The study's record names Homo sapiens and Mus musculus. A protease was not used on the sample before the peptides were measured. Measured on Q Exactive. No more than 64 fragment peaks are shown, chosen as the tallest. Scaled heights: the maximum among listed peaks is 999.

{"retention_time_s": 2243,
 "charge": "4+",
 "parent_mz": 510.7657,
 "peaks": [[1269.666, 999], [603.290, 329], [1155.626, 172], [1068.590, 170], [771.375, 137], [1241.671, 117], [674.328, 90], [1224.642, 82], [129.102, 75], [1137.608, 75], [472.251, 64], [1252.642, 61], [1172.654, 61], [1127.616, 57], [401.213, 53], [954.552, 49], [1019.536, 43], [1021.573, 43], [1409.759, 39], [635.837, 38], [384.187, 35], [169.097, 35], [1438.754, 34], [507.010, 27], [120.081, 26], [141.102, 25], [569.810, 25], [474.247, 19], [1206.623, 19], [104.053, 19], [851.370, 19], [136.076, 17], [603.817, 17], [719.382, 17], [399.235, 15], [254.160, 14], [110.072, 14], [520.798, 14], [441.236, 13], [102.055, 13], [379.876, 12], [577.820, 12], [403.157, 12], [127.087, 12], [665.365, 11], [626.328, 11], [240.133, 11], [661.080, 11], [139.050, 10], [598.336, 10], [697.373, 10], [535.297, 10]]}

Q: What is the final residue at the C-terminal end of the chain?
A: E (glutamate).

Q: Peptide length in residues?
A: The peptide is 18 residues long.

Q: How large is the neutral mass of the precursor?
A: 2039.034 Da, found by subtracting 1.00728 from the m/z and multiplying the difference by 4.

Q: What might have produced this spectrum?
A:
* RLELQRSANSNPAMAPRE, 99%

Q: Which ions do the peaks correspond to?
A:
  1269.666 b11
  603.290 y5
  1155.626 b10
  1068.590 b9
  771.375 y7
  1241.671 a11
  674.328 y6
  1137.608 b10-H2O
  472.251 y4
  1252.642 b11-NH3
  401.213 y3
  954.552 b8
  384.187 y3-NH3
  169.097 internal-PA
  141.102 internal-PA-CO
  104.053 immonium M
  719.382 b13++
  399.235 b3
  254.160 internal-PR
  102.055 immonium E
  127.087 b2-NH3++
  626.328 b11-H2O++

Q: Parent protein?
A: Somatostatin (SST, P61278, Homo sapiens), residues 83 to 100; number of other genes with the same peptide: 1.

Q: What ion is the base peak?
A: m/z: 1269.666 | Ion: b11 | Description: the first 11 residues (RLELQRSANSN), charge 1+

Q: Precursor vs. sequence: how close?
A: By calculation the m/z is 510.7655, which means an error of +0.3 ppm.

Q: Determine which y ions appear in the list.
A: y3, y4, y5, y6 and y7.